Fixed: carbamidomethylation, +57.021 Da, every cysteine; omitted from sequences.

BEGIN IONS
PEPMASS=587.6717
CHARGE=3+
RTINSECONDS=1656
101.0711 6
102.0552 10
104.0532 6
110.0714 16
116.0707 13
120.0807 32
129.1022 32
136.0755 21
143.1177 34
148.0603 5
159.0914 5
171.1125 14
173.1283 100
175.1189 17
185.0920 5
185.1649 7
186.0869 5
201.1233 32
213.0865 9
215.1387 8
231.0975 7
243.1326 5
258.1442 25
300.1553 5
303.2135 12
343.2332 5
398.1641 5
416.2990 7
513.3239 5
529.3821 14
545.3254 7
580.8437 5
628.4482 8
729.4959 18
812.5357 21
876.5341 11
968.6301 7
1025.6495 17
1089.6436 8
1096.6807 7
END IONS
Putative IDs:
1. SLGIETAGGVM[Oxidation]TVLIKR: 0.99
PTMs: oxidation on M11 | Chemical formula: C76H137N21O24S | Monoisotopic mass: 1759.9866 Da | Mass error: +3.8 ppm | Share of listed intensity explained: 73% | Bond coverage: 11 of 16 | Source protein: Heat shock cognate 71 kDa protein (HSPA8, P11142) | Location: 400-416 | Order not fixed by the main ion series: S1-L2, I4-T6, G8-V10
Peak identities: {"175.1189": "y1", "303.2135": "y2", "416.2990": "y3", "529.3821": "y4", "628.4482": "y5", "729.4959": "y6", "876.5341": "y7", "1089.6436": "y10", "545.3254": "y10²⁺", "580.8437": "y11²⁺", "201.1233": "b2", "258.1442": "b3", "812.5357": "y7-CH4SO", "968.6301": "y9-CH4SO", "1025.6495": "y10-CH4SO", "513.3239": "y10-CH4SO²⁺", "1096.6807": "y11-CH4SO", "173.1283": "a2", "143.1177": "internal LG-CO", "171.1125": "internal LG", "186.0869": "internal AGG", "213.0865": "internal ET-H2O", "215.1387": "internal IE-CO", "231.0975": "internal ET", "243.1326": "internal IE", "300.1553": "internal GIE", "102.0552": "imm. E", "104.0532": "imm. M"}

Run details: Biological source: Homo sapiens. The study asks why the celiac disease associated HLA-DQ variants DQ2.5, DQ2.2 and DQ7.5 carry different disease risks by comparing the self-peptides they present. HLA-DQ molecules were affinity purified from nine EBV-transformed B-lymphoblastoid cell lines, three per DQ type, and the bound peptides were eluted. Each cell line had two biological experiments, each run in triplicate by LC-MS/MS, for label-free relative quantification and binding motif analysis. Experimental condition: strain: EBV-transformed B-lymphoblastoid cell line; material: cells; medium: RPMI with 10% fetal calf serum; extract: HLA-DQ bound peptides, anti-DQ affinity purification and acid elution; method: nano-LC C18, Q Exactive data-dependent acquisition, positive mode. Fragmentation type: HCD.